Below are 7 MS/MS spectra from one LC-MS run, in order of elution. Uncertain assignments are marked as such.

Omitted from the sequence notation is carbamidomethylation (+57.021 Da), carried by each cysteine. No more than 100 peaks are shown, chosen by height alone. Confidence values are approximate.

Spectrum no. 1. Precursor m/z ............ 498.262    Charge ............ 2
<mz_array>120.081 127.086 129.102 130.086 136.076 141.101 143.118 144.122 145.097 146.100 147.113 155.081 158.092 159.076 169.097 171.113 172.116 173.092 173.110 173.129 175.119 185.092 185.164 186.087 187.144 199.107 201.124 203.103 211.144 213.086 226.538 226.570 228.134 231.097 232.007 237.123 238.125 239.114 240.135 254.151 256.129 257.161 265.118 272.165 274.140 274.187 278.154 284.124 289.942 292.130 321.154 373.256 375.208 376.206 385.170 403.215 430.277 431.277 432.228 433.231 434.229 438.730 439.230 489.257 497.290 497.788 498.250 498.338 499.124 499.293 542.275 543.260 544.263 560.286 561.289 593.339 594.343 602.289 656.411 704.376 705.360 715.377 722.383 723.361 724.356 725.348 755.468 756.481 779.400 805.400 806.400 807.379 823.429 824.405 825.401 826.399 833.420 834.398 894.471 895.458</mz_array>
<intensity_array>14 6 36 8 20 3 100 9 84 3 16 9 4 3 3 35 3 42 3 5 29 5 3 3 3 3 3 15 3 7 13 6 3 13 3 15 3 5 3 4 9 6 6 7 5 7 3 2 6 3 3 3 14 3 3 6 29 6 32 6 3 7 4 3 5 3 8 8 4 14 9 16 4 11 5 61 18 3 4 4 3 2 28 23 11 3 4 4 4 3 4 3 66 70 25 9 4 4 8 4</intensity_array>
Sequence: AVTYQGPMK via the M+1 peak - highly likely, 90%
Elemental formula: C44H71N11O13S
Peak assignments: 147.113 y1; 278.154 y2; 375.208 y3; 432.228 y4; 560.286 y5; 723.361 y6; 824.405 y7; 171.113 b2; 272.165 b3; 129.102 y1-H2O; 130.086 y1-NH3; 543.260 y5-NH3; 806.400 y7-H2O; 807.379 y7-NH3; 254.151 b3-H2O; 602.289 b6-H2O; 143.118 a2; 136.076 imm(Y); 144.122 a2 isotope; 172.116 b2 isotope; 433.231 y4 isotope; 544.263 y5-NH3 isotope; 561.289 y5 isotope; 825.401 y7 isotope; 826.399 y7 2nd isotope

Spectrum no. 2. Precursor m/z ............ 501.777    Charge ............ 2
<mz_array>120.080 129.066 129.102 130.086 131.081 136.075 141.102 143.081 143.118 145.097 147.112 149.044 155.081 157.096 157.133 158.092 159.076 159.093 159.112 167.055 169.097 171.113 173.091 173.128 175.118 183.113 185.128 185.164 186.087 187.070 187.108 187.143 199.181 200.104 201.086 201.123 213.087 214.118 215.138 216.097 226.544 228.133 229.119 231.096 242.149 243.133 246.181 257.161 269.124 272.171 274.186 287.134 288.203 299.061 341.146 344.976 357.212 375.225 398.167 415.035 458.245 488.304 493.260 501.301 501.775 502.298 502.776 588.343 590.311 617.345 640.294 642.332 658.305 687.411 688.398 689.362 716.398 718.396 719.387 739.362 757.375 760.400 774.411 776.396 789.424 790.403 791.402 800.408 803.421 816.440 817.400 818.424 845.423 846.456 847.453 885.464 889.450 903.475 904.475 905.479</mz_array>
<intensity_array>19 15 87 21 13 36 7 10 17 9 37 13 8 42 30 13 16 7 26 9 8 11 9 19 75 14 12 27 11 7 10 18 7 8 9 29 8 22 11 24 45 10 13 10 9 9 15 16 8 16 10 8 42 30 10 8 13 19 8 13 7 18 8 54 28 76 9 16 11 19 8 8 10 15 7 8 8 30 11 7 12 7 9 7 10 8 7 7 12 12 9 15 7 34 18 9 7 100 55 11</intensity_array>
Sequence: VGGATE(me)VEVK - about even, 60%; or VGGATEVE(me)VK - less likely, 10%
Peak assignments for the first candidate: 147.112 y1; 246.181 y2; 375.225 y3; 617.345 y5; 718.396 y6; 789.424 y7; 846.456 y8; 903.475 y9; 157.096 b2; 214.118 b3; 757.375 b8; 130.086 y1-NH3; 357.212 y3-H2O; 885.464 y9-H2O; 739.362 b8-H2O; 129.102 a2; 493.260 precursor-NH3++; 501.775 precursor++; 186.087 internal GGA; 287.134 internal GGAT; 847.453 y8 isotope; 904.475 y9 isotope; 905.479 y9 2nd isotope

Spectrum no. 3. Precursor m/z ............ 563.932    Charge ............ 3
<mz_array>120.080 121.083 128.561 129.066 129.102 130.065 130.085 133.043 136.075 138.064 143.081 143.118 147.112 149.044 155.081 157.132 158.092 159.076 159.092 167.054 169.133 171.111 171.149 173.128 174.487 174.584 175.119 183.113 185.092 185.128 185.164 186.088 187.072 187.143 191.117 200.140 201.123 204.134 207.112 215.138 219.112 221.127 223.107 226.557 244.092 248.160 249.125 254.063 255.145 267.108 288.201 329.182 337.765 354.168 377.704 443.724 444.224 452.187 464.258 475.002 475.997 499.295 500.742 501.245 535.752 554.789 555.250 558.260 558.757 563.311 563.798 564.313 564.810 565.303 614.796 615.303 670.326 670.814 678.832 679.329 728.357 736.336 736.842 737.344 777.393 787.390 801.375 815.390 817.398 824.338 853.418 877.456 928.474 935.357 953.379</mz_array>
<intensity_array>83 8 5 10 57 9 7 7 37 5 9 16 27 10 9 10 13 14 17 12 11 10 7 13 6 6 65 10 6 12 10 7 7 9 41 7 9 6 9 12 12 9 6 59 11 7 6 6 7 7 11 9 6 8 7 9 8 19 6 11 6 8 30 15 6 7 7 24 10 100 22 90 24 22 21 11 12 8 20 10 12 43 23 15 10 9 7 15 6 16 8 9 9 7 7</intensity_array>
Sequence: AFDQIDNAPEERQ(deam)R - highly likely, 90%
Elemental formula: C70H108N22O27
Peak assignments: 175.119 y1; 815.390 y6; 443.724 y7++; 500.742 y8++; 558.260 y9++; 614.796 y10++; 678.832 y11++; 736.336 y12++; 219.112 b2; 158.092 y1-NH3; 670.326 y11-NH3++; 801.375 y13-NH3++; 191.117 a2; 120.080 imm(F); 121.083 imm(F) isotope; 444.224 y7++ isotope; 501.245 y8++ isotope; 558.757 y9++ isotope; 615.303 y10++ isotope; 679.329 y11++ isotope; 736.842 y12++ isotope; 737.344 y12++ 2nd isotope

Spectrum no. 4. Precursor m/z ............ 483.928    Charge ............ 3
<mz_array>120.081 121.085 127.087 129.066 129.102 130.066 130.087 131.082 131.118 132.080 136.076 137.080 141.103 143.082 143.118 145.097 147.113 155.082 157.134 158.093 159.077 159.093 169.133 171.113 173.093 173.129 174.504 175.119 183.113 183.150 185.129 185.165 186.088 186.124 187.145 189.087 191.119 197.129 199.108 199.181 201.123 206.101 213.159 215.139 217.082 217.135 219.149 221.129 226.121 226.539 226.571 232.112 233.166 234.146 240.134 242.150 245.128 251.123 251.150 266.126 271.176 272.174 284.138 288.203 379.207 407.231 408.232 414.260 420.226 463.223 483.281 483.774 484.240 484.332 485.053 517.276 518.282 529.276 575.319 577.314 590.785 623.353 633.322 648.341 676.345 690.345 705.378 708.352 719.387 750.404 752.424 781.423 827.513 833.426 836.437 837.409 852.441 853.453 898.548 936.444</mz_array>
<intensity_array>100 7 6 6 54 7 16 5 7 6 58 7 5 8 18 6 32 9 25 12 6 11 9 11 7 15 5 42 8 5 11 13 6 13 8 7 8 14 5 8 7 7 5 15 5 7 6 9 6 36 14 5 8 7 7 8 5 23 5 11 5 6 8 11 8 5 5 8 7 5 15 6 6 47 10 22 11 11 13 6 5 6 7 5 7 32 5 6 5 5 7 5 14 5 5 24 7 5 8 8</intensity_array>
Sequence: AGHIPTAANVPWSK via the M+1 peak - highly likely, 90%
Elemental formula: C66H101N19O18
Peak assignments: 147.113 y1; 234.146 y2; 420.226 y3; 517.276 y4; 129.066 b2; 266.126 b3; 379.207 b4; 577.314 b6; 648.341 b7; 719.387 b8; 833.426 b9; 129.102 y1-H2O; 130.087 y1-NH3; 159.093 imm(W); 518.282 y4 isotope

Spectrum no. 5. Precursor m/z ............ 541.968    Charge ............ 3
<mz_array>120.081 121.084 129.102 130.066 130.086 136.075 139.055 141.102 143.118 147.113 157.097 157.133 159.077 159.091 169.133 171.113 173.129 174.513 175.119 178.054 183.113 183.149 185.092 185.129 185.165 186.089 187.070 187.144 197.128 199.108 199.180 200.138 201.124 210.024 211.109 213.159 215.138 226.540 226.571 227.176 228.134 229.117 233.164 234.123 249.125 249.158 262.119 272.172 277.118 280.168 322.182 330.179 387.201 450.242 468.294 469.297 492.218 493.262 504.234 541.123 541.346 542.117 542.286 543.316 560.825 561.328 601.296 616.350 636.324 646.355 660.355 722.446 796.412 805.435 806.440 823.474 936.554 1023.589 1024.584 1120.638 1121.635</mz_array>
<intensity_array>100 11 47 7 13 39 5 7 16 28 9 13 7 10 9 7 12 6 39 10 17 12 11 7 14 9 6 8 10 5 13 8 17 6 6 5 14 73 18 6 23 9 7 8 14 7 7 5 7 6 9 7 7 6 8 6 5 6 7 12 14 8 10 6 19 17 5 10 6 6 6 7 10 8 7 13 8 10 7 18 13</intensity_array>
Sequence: IN(deam)FQPSLGNALHAIK - about even, 45%; or INFQ(deam)PSLGNALHAIK - about even, 40%
Peak assignments for the first candidate: 147.113 y1; 468.294 y4; 823.474 y8; 936.554 y9; 1023.589 y10; 1120.638 y11; 560.825 y11++; 229.117 b2; 601.296 b5; 129.102 y1-H2O; 130.086 y1-NH3; 211.109 b2-H2O; 201.124 a2; 120.081 imm(F); 121.084 imm(F) isotope; 561.328 y11++ isotope; 1024.584 y10 isotope; 1121.635 y11 isotope

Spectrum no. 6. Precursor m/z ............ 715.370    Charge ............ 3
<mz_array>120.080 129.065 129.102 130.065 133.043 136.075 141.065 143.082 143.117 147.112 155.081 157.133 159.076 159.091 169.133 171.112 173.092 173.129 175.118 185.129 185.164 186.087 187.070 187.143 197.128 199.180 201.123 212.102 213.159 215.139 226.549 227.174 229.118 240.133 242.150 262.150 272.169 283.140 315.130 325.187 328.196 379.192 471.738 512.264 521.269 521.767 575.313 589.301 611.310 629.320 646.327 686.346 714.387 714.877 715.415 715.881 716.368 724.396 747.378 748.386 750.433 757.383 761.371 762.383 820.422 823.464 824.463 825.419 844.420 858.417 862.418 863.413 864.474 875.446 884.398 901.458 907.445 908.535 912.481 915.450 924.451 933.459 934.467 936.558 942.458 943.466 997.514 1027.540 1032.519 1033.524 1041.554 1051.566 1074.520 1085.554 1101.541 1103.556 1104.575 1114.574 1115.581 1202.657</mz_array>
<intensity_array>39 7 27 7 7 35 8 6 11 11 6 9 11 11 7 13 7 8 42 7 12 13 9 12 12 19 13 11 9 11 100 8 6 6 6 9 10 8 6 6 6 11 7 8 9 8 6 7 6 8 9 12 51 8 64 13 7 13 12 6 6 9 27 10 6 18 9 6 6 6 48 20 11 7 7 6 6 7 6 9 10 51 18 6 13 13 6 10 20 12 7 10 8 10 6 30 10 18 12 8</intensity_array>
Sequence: LLDRPEVIDGTADTGWLDR via the M+2 peak - almost certain, 99%
Elemental formula: C93H148N26O32
Peak assignments: 175.118 y1; 589.301 y4; 646.327 y5; 747.378 y6; 862.418 y7; 227.174 b2; 724.396 b6; 823.464 b7; 936.558 b8; 1051.566 b9; 199.180 a2; 159.091 imm(W); 748.386 y6 isotope; 824.463 b7 isotope

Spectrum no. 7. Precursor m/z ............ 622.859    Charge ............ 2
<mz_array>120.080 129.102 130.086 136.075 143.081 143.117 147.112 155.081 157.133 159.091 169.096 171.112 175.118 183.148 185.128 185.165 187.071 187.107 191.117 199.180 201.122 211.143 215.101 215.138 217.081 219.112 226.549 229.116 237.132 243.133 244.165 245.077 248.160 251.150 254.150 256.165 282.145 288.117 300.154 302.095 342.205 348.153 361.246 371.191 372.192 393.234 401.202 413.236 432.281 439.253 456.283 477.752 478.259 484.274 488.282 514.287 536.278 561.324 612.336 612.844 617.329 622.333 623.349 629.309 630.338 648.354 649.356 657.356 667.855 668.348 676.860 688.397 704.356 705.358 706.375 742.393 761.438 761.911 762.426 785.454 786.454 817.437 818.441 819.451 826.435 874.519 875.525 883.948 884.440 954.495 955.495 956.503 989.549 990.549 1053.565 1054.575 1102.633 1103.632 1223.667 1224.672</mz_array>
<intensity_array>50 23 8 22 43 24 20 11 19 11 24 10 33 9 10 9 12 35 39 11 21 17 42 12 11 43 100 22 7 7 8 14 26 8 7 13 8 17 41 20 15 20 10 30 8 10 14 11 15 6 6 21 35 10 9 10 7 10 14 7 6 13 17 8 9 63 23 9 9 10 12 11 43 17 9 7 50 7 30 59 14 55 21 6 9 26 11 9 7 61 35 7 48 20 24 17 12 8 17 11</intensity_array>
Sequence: no reliable match

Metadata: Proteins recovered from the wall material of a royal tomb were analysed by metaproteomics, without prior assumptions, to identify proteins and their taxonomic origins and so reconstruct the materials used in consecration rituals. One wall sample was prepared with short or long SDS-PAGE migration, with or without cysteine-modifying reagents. Sample details: material: tomb wall material. The proteins were cleaved with trypsin. Spectra were acquired on Orbitrap Exploris 480.